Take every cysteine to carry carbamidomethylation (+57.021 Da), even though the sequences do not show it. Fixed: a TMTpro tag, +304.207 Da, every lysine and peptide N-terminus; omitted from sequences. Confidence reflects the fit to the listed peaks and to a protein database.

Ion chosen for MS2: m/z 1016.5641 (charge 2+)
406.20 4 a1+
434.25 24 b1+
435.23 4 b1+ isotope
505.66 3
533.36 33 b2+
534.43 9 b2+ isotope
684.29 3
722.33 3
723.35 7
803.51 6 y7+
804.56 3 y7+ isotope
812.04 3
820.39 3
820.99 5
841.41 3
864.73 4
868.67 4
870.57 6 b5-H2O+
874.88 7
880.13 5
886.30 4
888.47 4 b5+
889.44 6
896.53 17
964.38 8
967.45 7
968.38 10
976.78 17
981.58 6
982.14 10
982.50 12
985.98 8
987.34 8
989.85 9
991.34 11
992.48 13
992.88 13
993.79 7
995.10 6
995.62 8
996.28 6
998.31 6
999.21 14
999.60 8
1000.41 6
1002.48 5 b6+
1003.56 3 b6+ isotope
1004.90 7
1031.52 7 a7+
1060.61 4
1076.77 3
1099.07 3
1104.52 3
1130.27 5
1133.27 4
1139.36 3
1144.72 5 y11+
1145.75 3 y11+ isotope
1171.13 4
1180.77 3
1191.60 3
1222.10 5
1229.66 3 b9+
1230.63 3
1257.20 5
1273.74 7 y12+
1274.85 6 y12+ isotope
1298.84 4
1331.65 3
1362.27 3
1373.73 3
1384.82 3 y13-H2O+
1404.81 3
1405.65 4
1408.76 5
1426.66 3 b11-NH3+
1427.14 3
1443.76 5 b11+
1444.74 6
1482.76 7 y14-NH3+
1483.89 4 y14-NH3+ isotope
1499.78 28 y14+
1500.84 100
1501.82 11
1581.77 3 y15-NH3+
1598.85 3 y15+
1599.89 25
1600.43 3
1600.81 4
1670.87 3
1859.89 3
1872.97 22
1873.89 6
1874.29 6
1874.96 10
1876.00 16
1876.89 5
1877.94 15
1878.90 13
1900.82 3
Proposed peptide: EVPEENGGITLLLTSR (prob. 90%)
Mods: only the fixed ones
Calculated monoisotopic mass: 2031.1173 Da
Error: -1.8 ppm
Share of listed intensity explained: 24%
Cleavages seen: 7 of 15
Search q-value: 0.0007
Source protein: GCN5-related N-acetyltransferase (KY5_6335c, A0A291QIS5)
Residues: 152-167
Taxon: Streptomyces formicae

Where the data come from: The sample under study is from Streptomyces formicae. The protein sample was treated with trypsin for digestion. Acquisition details: instrument Orbitrap Eclipse, fragmentation CID. Fragment tolerance: 0.5 m/z.